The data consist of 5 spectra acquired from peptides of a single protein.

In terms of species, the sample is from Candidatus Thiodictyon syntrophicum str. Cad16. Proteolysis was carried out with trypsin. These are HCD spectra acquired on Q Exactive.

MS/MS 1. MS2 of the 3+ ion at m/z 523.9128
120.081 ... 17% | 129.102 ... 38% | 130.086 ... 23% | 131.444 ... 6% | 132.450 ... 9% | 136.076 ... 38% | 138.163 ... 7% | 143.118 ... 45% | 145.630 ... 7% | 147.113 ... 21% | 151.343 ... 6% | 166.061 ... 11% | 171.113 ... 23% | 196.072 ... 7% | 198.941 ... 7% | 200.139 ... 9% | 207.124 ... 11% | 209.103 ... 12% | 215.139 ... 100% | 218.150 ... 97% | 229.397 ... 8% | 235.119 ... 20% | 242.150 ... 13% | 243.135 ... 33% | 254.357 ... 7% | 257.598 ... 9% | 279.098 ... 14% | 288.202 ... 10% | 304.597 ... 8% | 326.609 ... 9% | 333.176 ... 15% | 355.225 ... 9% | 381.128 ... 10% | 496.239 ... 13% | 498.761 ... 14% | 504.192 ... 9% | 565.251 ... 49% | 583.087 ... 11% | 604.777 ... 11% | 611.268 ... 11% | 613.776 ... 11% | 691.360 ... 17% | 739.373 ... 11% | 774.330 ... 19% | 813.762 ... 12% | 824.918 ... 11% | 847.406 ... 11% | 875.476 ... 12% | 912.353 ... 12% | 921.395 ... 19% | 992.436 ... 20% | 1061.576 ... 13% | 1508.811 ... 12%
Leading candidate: LETPHAFYDYDAK
How sure: 99%
Identified fragments: 147.113 -> y1+, 218.150 -> y2+, 333.176 -> y3+, 496.239 -> y4+, 611.268 -> y5+, 774.330 -> y6+, 921.395 -> y7+, 992.436 -> y8+, 565.251 -> y9++, 613.776 -> y10++, 243.135 -> b2+, 129.102 -> y1-H2O+, 130.086 -> y1-NH3+, 200.139 -> y2-H2O+, 604.777 -> y10-H2O++, 215.139 -> a2+, 207.124 -> PH-CO internal, 209.103 -> HA internal, 235.119 -> PH internal, 279.098 -> YD internal, 120.081 -> imm. F, 136.076 -> imm. Y

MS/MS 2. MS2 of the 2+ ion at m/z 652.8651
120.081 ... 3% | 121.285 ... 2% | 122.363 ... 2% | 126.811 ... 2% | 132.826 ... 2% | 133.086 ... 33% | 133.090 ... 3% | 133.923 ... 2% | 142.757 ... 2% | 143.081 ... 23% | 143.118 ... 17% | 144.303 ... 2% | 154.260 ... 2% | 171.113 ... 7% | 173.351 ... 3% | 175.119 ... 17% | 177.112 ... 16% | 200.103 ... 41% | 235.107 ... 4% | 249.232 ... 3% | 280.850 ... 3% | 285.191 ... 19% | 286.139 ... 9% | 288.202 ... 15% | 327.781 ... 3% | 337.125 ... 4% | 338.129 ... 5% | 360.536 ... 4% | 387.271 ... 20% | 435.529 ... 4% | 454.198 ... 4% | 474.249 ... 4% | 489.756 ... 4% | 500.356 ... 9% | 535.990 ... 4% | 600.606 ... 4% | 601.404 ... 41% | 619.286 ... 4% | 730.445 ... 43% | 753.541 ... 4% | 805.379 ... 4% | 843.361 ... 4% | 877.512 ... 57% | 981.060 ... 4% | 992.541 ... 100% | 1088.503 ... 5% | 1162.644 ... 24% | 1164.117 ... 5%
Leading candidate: AAGLDFETLVLR
How sure: 99%
Identified fragments: 175.119 -> y1+, 288.202 -> y2+, 387.271 -> y3+, 500.356 -> y4+, 601.404 -> y5+, 730.445 -> y6+, 877.512 -> y7+, 992.541 -> y8+, 1162.644 -> y10+, 143.081 -> b2+, 200.103 -> b3+, 805.379 -> b8+, 143.118 -> GL-CO internal, 171.113 -> GL internal, 286.139 -> GLD internal, 120.081 -> imm. F

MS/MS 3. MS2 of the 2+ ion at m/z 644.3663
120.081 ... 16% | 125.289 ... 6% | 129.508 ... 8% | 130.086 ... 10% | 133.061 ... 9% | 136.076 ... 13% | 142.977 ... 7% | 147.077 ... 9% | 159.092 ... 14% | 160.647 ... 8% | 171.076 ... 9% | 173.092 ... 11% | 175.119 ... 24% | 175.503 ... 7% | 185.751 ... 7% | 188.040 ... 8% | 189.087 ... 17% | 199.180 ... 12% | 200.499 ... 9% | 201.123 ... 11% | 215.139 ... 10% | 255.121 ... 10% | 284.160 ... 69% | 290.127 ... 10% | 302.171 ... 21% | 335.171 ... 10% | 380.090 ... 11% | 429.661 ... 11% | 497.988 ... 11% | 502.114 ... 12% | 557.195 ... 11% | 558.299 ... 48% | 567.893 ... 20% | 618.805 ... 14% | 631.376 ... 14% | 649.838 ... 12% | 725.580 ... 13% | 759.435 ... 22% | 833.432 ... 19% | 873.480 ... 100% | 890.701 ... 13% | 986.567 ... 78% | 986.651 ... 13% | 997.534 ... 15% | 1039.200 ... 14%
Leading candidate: TSLINQTLLER
How sure: 99%
Identified fragments: 175.119 -> y1+, 631.376 -> y5+, 759.435 -> y6+, 873.480 -> y7+, 986.567 -> y8+, 189.087 -> b2+, 302.171 -> b3+, 171.076 -> b2-H2O+, 284.160 -> b3-H2O+, 201.123 -> SL internal, 215.139 -> TL internal

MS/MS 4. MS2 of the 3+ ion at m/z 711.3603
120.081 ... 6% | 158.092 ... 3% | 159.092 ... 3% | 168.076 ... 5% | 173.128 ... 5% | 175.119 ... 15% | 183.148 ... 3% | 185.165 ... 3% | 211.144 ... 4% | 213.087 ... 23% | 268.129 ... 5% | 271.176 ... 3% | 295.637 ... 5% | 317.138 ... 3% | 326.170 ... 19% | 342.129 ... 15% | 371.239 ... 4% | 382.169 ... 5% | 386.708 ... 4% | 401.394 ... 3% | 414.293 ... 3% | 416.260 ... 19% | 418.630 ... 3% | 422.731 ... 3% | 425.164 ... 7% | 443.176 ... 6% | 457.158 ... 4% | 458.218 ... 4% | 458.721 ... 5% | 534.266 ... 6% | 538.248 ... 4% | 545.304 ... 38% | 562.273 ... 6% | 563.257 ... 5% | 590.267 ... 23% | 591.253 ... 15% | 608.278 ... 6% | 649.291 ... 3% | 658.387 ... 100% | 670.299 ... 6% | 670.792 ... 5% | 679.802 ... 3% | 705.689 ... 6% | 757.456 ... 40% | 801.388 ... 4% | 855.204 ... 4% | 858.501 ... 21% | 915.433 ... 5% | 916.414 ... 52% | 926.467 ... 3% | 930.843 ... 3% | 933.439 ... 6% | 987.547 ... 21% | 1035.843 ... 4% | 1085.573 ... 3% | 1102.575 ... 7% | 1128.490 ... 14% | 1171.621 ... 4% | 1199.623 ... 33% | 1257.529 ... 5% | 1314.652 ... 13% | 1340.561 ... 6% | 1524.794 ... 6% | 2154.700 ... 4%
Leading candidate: QGVDAHPLDPDETVLEQLR
How sure: 99%
Identified fragments: 175.119 -> y1+, 416.260 -> y3+, 545.304 -> y4+, 658.387 -> y5+, 757.456 -> y6+, 858.501 -> y7+, 987.547 -> y8+, 1102.575 -> y9+, 1199.623 -> y10+, 1314.652 -> y11+, 1524.794 -> y13+, 608.278 -> b6+, 933.439 -> b9+, 271.176 -> y2-NH3+, 168.076 -> b2-H2O+, 268.129 -> b3-NH3+, 382.169 -> b4-H2O+, 590.267 -> b6-H2O+, 591.253 -> b6-NH3+, 295.637 -> b6-H2O++, 801.388 -> b8-NH3+, 915.433 -> b9-H2O+, 916.414 -> b9-NH3+, 458.218 -> b9-H2O++, 1128.490 -> b11-NH3+, 1257.529 -> b12-NH3+, 679.802 -> b13-NH3++, 158.092 -> a2+, 705.689 -> p-NH3+++, 183.148 -> PL-CO internal, 211.144 -> PL internal, 213.087 -> DP internal, 326.170 -> PLD internal, 342.129 -> PDE internal, 443.176 -> PDET internal, 457.158 -> DPDE internal, 538.248 -> PLDPD internal, 458.721 -> b9-H2O++ M+1

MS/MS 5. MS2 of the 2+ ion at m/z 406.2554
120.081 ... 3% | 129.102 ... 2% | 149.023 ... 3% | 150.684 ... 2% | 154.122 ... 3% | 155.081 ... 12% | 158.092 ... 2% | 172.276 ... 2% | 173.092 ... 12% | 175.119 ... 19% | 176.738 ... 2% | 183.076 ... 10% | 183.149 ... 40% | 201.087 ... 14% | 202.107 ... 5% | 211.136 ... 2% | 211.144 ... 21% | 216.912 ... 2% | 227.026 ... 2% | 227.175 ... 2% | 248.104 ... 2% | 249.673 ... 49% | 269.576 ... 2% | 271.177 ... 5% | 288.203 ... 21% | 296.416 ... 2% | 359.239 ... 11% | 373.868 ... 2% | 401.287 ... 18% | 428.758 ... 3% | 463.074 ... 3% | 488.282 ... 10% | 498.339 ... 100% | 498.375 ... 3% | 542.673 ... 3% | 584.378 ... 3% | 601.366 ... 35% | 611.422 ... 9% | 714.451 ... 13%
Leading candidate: EALPIIR
How sure: 99%
Identified fragments: 175.119 -> y1+, 288.203 -> y2+, 401.287 -> y3+, 498.339 -> y4+, 249.673 -> y4++, 611.422 -> y5+, 201.087 -> b2+, 158.092 -> y1-NH3+, 271.177 -> y2-NH3+, 183.076 -> b2-H2O+, 173.092 -> a2+, 183.149 -> LP-CO internal, 211.144 -> LP internal, 227.175 -> II internal

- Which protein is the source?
  D-alanine--D-alanine ligase (ddl, A0A2K8U3G6).

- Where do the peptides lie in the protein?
  TSLINQTLLER (2-12), QGVDAHPLDPDETVLEQLR (44-62), EALPIIR (199-205), LETPHAFYDYDAK (206-218), AAGLDFETLVLR (292-303).

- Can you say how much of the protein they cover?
  Sequence coverage: 62/312 residues, 20%.